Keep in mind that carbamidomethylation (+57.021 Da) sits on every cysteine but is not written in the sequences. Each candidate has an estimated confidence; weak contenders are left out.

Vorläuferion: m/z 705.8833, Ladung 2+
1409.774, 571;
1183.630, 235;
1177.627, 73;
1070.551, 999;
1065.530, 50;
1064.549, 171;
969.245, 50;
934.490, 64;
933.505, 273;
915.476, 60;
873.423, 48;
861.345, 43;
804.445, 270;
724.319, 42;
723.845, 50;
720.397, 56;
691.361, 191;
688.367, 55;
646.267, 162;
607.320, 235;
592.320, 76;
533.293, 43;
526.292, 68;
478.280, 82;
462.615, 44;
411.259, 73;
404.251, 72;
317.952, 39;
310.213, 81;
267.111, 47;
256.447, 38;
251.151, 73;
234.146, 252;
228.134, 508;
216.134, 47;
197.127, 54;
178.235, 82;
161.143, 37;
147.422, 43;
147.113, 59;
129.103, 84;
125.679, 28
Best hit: VQIHELGTEGISK
Probability: 0.99
Modifications: none; Formula: C61H103N17O21; Precursor error: +0.4 ppm; Share of listed intensity explained: 65%; Cleavages seen: 10 of 12; Precursor neutral mass: 1409.752 Da
Fragment assignments: 129.103 [y1-18]; 147.113 [y1]; 216.134 [y2-18]; 228.134 [b2]; 234.146 [y2]; 251.151 [IH internal]; 267.111 [HE internal]; 404.251 [y4]; 478.280 [b4]; 533.293 [y5]; 592.320 [y11^2+]; 607.320 [b5]; 691.361 [y7]; 720.397 [b6]; 804.445 [y8]; 915.476 [y9-18]; 1064.549 [b10]; 1070.551 [y10]; 1177.627 [b11]; 1183.630 [y11]

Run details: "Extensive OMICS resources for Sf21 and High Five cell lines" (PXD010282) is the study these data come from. Organisms in this study: Spodoptera frugiperda and Trichoplusia ni. The protease used was trypsin. Peaks come from MaxQuant's processed lists, in which most multiply charged fragments are given as 1+.